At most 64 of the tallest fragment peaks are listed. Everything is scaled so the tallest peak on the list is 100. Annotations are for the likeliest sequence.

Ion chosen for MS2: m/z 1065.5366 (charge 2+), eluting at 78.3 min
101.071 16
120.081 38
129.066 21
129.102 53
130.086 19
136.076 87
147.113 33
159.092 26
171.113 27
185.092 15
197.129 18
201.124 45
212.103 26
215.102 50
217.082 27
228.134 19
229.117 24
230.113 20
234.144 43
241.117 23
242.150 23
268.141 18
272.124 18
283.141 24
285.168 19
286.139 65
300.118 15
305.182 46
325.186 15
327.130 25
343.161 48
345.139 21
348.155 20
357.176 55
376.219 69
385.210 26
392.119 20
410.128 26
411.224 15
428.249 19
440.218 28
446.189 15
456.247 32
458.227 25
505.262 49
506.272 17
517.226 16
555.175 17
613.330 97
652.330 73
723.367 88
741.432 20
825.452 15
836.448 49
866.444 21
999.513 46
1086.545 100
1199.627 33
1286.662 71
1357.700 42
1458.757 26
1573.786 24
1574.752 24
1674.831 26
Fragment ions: GA-CO internal (101.071); immonium F (120.081); GA internal (129.066); y1-H2O (129.102); y1-NH3 (130.086); immonium Y (136.076); y1 (147.113); IG internal (171.113); SI internal (201.124); GAT-H2O internal (212.103); b2 (215.102); TD internal (217.082); DI internal (229.117); GAT internal (230.113); y2 (234.144); IGA internal (242.150); EAA internal (272.124); DIG internal (286.139); y3 (305.182); GATD internal (345.139); AFE internal (348.155); DIGA internal (357.176); y4 (376.219); b4 (385.210); a5 (428.249); b5 (456.247); y5 (505.262); y6 (652.330); y7 (723.367); y8 (836.448); y9 (999.513); y10 (1086.545); y11 (1199.627); y12 (1286.662); y13 (1357.700); y14 (1458.757); y15 (1573.786); y16 (1674.831)
Peptide call: VDIGATDTASISYLAFEAASK
Reliability: high
Competing matches: none close
Mods: none | Molecular formula: C94H148N22O34 | Calculated mass: 2129.0528 Da | Precursor error: +2.7 ppm | Matched intensity: 71% | Cleavages seen: 18 of 20 | Neutral mass: 2129.059 Da | Order taken from the database: V1-D2, I3-G4

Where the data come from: Origin (species): Drosophila melanogaster. The sample was digested using trypsin. Instrument: Q Exactive; fragmentation: HCD.